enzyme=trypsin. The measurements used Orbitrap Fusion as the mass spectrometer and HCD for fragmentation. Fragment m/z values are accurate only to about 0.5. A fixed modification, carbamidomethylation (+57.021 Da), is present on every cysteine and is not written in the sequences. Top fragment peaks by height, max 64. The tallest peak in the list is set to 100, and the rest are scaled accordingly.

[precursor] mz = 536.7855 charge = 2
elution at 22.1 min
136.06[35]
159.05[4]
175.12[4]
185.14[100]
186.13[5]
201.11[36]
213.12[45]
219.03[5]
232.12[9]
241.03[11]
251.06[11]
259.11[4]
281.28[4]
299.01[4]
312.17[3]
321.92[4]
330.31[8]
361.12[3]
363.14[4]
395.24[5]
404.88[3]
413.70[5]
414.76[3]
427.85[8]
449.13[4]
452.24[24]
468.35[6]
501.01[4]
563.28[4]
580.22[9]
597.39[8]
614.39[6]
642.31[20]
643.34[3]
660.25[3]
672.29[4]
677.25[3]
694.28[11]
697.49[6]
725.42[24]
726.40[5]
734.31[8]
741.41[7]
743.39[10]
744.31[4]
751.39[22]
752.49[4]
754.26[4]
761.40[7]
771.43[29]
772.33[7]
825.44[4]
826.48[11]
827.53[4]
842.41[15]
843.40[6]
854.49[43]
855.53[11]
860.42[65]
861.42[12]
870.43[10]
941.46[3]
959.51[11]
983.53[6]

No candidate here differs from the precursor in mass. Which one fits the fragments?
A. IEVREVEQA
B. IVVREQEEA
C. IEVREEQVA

It's B: IVVREQEEA.

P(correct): 99%
Peak labels:
219.03: y2
761.40: y6
860.42: y7
959.51: y8
213.12: b2
312.17: b3
468.35: b4
597.39: b5
725.42: b6
854.49: b7
427.85: b7++
983.53: b8
201.11: y2-H2O
743.39: y6-H2O
842.41: y7-H2O
941.46: y8-H2O
185.14: a2
697.49: a6
826.48: a7
726.40: b6 13C
855.53: b7 13C
861.42: y7 13C